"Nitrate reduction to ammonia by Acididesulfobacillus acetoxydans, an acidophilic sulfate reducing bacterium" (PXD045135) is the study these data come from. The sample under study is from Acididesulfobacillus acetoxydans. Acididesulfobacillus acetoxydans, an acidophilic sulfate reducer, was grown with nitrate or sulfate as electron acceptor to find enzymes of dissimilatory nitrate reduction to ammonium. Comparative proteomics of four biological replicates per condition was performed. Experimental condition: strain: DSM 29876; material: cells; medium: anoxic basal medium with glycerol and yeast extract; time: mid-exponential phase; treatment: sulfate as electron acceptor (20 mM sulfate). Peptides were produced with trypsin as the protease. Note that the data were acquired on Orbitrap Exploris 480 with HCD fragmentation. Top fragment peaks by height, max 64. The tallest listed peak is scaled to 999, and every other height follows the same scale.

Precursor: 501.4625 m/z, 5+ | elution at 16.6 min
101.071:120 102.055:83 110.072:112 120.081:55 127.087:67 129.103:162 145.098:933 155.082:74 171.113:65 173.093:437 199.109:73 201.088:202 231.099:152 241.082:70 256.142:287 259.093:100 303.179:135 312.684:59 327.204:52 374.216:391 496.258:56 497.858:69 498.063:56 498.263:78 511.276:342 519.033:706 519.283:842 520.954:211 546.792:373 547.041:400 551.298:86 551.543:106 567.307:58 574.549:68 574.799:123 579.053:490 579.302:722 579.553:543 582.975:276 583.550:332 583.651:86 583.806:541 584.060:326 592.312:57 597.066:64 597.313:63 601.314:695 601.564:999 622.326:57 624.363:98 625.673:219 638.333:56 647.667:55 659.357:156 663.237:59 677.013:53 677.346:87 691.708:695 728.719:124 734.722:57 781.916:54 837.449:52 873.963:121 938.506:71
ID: TAEEPTKGELRDGKGYFLHAGAR
Certainty: confident
Alternative assignments: none
Molecular formula: C109H171N33O35; Precursor mass error: +5.8 ppm; Matched intensity: 35%; Bond coverage: 12 of 22; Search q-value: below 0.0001; Protein: Uncharacterized protein (DEACI_0572, A0A8S0VVP9); Protein positions: 164-186; Order taken from the database: T1-A2, G8-E9, L10-K14, G15-F17, G21-R23
Identified fragments:
* 102.055 = immonium E
* 110.072 = immonium H
* 120.081 = immonium F
* 145.098 = a2+
* 155.082 = b2-H2O+
* 173.093 = b2+
* 256.142 = y5++
* 303.179 = y3+
* 312.684 = y6++
* 327.204 = PTK internal
* 374.216 = y4+
* 496.258 = y9++
* 497.858 = parent-H2O^5
* 498.063 = parent-H2O^5 13C
* 498.263 = parent-H2O^5 13C2
* 511.276 = y5+
* 520.954 = y14+++
* 582.975 = y16+++
* 624.363 = y6+
* 625.673 = y17+++
* 659.357 = y18+++
* 691.708 = y19+++
* 734.722 = y20+++
* 873.963 = y16++